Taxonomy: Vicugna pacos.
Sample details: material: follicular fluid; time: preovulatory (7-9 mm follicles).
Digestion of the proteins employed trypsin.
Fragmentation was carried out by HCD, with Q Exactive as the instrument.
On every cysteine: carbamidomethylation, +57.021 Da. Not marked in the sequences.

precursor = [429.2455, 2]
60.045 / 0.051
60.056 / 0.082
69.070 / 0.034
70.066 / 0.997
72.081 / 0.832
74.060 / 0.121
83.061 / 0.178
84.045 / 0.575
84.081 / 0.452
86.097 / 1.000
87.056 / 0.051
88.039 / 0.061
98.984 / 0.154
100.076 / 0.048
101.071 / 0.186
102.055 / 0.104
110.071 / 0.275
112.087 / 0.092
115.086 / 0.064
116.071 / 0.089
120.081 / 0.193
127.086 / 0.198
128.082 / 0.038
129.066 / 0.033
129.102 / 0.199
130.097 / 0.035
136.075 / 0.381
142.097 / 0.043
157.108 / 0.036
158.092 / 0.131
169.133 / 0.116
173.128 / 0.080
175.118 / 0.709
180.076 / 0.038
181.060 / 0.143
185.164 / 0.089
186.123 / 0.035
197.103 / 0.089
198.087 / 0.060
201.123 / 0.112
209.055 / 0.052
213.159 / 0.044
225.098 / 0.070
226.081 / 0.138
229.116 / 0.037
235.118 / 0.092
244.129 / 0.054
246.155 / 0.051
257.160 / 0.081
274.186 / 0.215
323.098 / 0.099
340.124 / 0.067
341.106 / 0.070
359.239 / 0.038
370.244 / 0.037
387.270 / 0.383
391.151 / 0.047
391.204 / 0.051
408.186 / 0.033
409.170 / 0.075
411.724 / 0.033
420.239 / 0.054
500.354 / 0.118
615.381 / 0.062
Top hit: QNDILVR
How sure: confident
Mods: none
Calculated mass: 856.4767 Da
Mass error: -0.3 ppm
Protein match: Albumin (ALB, A0A6I9IHM8)
Taxon: Vicugna pacos
Specificity: one end was not made by the enzyme
Ions assigned: 86.097 = immonium L/I; 72.081 = immonium V; 175.118 = y1; 84.045 = immonium Q-17; 387.270 = y3; 274.186 = y2; 101.071 = a1; 226.081 = b2-17; 158.092 = y1-17; 500.354 = y4; 201.123 = DI-28 internal; 112.087 = immonium R-17; 185.164 = LV-28 internal; 257.160 = y2-17; 225.098 = b2-18; 341.106 = b3-17; 340.124 = b3-18; 615.381 = y5; 88.039 = immonium D; 420.239 = precursor-18^2; 87.056 = immonium N; 213.159 = LV internal; 229.116 = DI internal; 370.244 = y3-17; 157.108 = y1-18